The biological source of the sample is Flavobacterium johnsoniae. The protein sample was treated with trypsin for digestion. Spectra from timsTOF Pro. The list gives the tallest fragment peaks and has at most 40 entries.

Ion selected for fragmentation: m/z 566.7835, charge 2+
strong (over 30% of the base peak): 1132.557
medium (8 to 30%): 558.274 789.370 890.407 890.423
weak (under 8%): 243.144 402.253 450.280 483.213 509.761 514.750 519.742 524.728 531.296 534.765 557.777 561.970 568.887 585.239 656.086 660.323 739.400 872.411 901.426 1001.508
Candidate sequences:
  NKTEEELNR [high, 99%]
Formula: C45H77N15O19 | Precursor error: +0.4 ppm | Intensity explained: 74% | Cleavages seen: 6 of 8 | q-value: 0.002 | Protein match: Transcriptional regulator (BKM63_20335, A0A1J7CKX5) | Location: 113-121 | Species: Flavobacterium johnsoniae | Precursor neutral mass: 1131.552 Da | Specificity: one end was not made by the enzyme | Order taken from the database: L7-R9
Fragment matches: {"243.144": "b2", "402.253": "y3", "509.761": "y8^2+", "531.296": "y4", "557.777": "p-H2O^2+", "558.274": "p-NH3^2+", "660.323": "y5", "789.370": "y6", "872.411": "y7-H2O", "890.423": "y7", "1001.508": "y8-NH3", "1132.557": "p"}